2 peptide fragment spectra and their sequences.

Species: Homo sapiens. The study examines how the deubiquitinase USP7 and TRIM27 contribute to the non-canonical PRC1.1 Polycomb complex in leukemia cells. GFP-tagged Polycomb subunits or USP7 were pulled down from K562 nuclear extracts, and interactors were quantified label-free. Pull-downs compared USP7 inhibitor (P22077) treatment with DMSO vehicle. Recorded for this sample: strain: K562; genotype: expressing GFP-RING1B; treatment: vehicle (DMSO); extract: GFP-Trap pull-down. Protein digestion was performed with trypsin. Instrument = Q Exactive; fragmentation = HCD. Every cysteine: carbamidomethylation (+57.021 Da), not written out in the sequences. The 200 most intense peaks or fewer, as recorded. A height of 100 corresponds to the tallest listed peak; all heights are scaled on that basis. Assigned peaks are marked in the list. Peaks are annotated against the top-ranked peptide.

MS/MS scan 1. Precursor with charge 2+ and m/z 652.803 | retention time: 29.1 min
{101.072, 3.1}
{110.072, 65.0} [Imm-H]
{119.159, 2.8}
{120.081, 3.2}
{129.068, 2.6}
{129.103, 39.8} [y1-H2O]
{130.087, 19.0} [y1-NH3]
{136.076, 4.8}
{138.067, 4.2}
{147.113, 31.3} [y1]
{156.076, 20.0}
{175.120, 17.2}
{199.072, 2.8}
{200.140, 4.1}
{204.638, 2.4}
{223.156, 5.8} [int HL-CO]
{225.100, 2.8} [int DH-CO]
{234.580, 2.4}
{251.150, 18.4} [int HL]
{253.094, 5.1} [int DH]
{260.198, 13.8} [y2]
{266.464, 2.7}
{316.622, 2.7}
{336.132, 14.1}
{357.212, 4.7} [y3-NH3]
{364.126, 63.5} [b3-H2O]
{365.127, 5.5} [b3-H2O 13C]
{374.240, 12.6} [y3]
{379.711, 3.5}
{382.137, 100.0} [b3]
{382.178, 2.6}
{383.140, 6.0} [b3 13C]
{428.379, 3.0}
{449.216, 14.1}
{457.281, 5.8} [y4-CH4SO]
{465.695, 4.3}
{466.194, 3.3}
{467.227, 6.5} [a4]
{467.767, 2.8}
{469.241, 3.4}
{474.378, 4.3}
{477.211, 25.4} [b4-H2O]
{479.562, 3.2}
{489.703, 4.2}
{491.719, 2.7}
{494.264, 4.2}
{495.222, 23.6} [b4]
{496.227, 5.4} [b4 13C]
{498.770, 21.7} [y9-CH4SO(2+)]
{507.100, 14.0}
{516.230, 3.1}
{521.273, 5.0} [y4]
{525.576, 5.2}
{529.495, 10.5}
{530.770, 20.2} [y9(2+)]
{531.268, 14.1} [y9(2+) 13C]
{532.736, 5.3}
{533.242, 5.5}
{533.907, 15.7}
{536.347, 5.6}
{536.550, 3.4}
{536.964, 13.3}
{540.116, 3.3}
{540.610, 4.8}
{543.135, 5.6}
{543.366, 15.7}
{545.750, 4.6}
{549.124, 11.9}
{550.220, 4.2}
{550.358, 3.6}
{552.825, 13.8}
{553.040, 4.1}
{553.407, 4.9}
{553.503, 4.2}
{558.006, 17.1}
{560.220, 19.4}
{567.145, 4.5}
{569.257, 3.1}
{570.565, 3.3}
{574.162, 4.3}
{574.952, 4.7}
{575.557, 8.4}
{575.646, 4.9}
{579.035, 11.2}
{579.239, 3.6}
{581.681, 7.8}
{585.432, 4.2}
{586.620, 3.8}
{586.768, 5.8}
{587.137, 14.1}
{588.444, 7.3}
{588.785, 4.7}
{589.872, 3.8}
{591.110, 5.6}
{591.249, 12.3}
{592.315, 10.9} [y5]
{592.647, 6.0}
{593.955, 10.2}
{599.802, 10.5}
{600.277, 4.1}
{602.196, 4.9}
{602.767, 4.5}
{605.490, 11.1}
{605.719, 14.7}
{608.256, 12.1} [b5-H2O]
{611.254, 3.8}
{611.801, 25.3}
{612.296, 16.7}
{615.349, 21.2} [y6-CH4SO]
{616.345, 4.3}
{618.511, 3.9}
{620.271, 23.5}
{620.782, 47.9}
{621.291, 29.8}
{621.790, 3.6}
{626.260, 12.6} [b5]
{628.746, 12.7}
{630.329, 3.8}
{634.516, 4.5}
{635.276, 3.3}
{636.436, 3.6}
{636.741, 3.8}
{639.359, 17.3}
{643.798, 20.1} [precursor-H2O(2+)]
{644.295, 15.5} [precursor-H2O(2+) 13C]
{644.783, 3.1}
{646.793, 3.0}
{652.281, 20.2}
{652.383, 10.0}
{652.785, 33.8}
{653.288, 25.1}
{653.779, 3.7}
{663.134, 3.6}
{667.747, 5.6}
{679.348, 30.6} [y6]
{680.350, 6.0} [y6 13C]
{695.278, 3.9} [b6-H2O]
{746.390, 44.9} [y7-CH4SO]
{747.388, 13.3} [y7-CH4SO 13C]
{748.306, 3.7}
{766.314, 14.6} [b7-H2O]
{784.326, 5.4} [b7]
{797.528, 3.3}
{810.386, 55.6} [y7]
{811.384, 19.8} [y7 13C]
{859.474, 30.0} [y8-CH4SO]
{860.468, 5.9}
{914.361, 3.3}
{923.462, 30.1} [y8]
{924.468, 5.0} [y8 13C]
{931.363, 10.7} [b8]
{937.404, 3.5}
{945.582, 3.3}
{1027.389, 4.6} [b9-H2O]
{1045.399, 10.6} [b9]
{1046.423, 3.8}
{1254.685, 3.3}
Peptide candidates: {"EDHLMSAM[+15.9949]NIK": "near certain"}
Modified residues: oxidation on M8 | Elemental formula: C53H89N15O19S2 | Intensity explained: 51% | Measured neutral mass: 1303.591 Da

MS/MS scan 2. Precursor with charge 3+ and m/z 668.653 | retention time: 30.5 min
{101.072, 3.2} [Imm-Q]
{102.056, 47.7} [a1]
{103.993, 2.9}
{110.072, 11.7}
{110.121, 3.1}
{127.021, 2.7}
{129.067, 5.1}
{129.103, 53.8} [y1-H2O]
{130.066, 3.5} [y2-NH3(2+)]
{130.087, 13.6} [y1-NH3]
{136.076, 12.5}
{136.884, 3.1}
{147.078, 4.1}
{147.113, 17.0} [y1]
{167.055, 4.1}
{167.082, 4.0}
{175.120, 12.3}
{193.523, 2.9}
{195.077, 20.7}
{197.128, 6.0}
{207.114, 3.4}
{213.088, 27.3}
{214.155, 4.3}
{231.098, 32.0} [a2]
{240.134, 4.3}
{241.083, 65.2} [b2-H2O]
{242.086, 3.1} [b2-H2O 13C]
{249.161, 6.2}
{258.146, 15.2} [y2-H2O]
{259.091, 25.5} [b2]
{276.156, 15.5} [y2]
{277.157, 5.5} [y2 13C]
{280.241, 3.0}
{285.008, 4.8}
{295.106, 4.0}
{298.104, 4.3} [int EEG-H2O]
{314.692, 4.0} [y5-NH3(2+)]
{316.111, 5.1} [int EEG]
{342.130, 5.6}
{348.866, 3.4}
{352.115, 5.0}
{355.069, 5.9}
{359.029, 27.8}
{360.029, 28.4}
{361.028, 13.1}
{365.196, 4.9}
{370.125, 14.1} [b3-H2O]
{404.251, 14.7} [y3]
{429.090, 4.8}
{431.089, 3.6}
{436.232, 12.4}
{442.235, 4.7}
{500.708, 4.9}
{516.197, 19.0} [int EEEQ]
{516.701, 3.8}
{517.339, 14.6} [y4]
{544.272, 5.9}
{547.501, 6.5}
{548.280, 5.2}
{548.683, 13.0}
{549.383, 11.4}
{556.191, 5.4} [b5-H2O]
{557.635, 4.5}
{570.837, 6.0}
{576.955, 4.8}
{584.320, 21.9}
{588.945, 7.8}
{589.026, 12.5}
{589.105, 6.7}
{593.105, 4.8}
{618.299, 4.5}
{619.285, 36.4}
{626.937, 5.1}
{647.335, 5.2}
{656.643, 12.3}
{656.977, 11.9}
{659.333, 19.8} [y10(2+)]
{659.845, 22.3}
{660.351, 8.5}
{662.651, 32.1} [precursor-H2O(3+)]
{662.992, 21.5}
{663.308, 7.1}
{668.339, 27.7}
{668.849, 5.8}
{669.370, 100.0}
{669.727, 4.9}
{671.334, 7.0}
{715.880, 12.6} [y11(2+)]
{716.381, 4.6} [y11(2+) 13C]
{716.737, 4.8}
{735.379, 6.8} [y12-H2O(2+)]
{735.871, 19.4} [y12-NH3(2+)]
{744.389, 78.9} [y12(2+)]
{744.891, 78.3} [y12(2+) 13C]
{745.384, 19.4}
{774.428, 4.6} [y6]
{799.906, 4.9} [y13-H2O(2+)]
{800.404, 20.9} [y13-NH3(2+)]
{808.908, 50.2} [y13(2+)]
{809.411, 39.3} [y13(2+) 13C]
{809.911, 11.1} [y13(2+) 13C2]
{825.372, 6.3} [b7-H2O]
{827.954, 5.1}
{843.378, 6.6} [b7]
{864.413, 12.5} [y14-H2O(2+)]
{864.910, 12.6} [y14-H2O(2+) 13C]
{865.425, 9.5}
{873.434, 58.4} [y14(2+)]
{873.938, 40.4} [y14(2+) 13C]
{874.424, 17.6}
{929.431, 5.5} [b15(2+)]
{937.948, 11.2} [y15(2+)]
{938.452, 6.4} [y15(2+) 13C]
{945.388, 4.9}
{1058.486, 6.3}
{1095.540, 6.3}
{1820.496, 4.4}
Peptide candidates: {"EEEEGIREEEEQLKEK": "near certain"}
Modified residues: none | Elemental formula: C82H134N22O36 | Intensity explained: 55% | Protein's organism: Homo sapiens | Measured neutral mass: 2002.937 Da